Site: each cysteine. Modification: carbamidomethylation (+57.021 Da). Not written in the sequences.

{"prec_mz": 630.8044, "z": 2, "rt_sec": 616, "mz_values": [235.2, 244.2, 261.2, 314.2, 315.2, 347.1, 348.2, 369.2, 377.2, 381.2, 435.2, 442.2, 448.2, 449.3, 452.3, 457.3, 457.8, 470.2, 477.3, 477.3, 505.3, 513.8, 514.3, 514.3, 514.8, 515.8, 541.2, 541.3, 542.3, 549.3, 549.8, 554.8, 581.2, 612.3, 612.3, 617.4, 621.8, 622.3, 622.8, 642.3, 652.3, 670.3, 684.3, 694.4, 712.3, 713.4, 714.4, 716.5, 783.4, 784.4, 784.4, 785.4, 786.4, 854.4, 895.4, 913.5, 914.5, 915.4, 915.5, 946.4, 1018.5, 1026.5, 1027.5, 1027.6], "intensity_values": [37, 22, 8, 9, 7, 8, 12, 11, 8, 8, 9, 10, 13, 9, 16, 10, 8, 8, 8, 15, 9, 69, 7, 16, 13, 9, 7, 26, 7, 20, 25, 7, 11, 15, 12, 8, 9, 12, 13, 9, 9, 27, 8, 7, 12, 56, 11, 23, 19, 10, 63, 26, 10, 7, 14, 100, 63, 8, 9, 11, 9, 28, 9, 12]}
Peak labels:
y2: 244.2
y3: 315.2
y4: 452.3
y5: 612.3
y6: 713.4
y7: 784.4
y8: 913.5
y8^2: 457.3
y9: 1026.5
y9^2: 513.8
y10^2: 549.3
b2: 235.2
b3: 348.2
b4: 477.3
b8: 946.4
y4-NH3: 435.2
y8-H2O: 895.4
prec-H2O^2: 621.8
y6 iso1: 714.4
y7 iso1: 785.4
y8 iso1: 914.5
y9 iso1: 1027.5
Ranking:
  YAIEATCHAPK	0.99
Precursor mass error: -2.1 ppm | Cleavages seen: 9 of 10 | Protein's organism: Saccharomyces cerevisiae | Specificity: one end was not made by the enzyme | Order not fixed by the main ion series: P10-K11

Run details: Taxon: Saccharomyces cerevisiae. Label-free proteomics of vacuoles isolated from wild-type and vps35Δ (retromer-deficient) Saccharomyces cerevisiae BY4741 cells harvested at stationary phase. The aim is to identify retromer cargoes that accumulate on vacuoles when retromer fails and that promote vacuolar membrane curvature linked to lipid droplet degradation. Experimental condition: strain: BY4741; material: isolated vacuoles; genotype: vps35 deletion; time: stationary phase. Protein cleavage by trypsin. The fragment scans are low resolution (about ±0.5 m/z).